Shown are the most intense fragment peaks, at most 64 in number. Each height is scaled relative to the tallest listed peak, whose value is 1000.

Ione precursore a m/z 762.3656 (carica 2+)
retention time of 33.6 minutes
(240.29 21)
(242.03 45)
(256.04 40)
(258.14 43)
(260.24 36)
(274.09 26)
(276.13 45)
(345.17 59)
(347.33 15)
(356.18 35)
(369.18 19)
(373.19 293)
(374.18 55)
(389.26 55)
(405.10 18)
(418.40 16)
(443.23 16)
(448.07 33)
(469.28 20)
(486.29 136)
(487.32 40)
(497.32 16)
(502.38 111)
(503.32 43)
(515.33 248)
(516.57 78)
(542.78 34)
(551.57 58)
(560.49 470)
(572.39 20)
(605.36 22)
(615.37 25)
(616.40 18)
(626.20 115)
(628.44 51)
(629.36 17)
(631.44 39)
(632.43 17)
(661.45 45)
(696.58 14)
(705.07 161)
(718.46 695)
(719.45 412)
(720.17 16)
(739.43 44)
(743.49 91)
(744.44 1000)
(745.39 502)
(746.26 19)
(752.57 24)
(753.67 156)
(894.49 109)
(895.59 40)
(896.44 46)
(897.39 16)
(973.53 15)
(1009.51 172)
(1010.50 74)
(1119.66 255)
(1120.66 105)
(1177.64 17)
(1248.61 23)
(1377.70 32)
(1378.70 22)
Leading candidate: DSAMPQHEIPAAEK
Estimated probability: 0.99
Mods: none | Theoretical neutral mass: 1522.7086 Da | Intensity explained: 38% | Cleavages seen: 11 of 13 | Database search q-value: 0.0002 | Protein's organism: Acidithiobacillus caldus | Observed mass: 1522.717 Da | Order not shown by the fragments: H7-E8, P10-A11
Identified fragments: 256.04 [b(3)-18], 258.14 [y(2)-18], 274.09 [b(3)], 276.13 [y(2)], 347.33 [y(3)], 502.38 [b(5)], 503.32 [b(5) isotope], 515.33 [y(5)], 560.49 [y(10)^2+], 626.20 [y(11)^2+], 628.44 [y(6)], 629.36 [y(6) isotope], 661.45 [y(12)^2+], 705.07 [y(13)^2+], 753.67 [parent-18^2+], 894.49 [y(8)], 895.59 [y(8) isotope], 896.44 [b(8)], 897.39 [b(8) isotope], 1009.51 [b(9)], 1010.50 [b(9) isotope], 1119.66 [y(10)], 1120.66 [y(10) isotope], 1177.64 [b(11)], 1248.61 [b(12)], 1377.70 [b(13)], 1378.70 [b(13) isotope]

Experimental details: The sample is from Acidithiobacillus caldus. The sample: strain: DSM 8584; genome: GCF_000175575.2; setting: axenic continuous culture, 38 °C; medium: Mackintosh basal salt medium with 5 mM potassium tetrathionate, pH 2.0. Digestion enzyme: trypsin. Measured on LTQ Orbitrap Elite (CID). Low-resolution MS/MS; allow 0.5 m/z on fragment masses.